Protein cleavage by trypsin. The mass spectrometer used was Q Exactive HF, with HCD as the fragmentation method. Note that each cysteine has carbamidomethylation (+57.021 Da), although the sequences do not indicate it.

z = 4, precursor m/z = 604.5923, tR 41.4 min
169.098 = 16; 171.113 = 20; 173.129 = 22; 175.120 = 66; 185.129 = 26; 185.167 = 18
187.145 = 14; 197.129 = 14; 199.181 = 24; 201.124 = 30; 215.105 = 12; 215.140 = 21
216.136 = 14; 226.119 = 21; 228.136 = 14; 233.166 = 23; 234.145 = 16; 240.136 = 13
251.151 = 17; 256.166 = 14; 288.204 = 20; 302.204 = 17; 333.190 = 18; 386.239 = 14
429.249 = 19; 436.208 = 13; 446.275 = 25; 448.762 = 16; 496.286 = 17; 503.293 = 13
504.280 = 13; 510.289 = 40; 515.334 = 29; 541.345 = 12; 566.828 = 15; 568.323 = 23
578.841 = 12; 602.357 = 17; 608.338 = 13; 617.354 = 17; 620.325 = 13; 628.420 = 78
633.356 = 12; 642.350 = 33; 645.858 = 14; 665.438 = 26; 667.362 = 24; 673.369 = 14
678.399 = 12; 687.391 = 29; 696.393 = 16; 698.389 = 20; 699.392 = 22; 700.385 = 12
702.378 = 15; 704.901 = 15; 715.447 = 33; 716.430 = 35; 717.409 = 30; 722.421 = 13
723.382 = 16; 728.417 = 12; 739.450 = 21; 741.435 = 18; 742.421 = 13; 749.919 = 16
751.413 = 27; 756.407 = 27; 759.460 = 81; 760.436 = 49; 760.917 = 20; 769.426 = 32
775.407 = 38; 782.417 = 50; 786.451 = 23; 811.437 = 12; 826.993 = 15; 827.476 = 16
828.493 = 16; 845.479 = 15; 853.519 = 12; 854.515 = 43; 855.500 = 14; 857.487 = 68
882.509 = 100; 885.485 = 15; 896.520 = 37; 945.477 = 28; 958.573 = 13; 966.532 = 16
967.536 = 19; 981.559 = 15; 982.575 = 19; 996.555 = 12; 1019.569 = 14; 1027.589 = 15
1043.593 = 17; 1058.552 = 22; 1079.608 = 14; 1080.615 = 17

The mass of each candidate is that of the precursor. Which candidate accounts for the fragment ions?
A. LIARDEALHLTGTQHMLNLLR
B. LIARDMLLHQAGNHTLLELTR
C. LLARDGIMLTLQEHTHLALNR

A = LIARDEALHLTGTQHMLNLLR. Matches among the b and y ions: 17 for A, 4 for B and 2 for C.

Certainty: confident
Matched peaks: {"b8": 882.509, "y6": 759.460, "y5": 628.420, "y1": 175.120, "a8": 854.515, "b9(2+)": 510.289, "y7": 896.520, "y11(2+)": 642.350, "b7": 769.426, "b13-H2O(2+)": 687.391, "y4": 515.334, "b7-H2O": 751.413, "a2": 199.181, "b6": 698.389, "y2": 288.204, "a7": 741.435, "b11(2+)": 617.354, "y7(2+)": 448.762, "b13(2+)": 696.393, "b10(2+)": 566.828, "b12(2+)": 645.858, "b9": 1019.569, "y8-NH3(2+)": 504.280}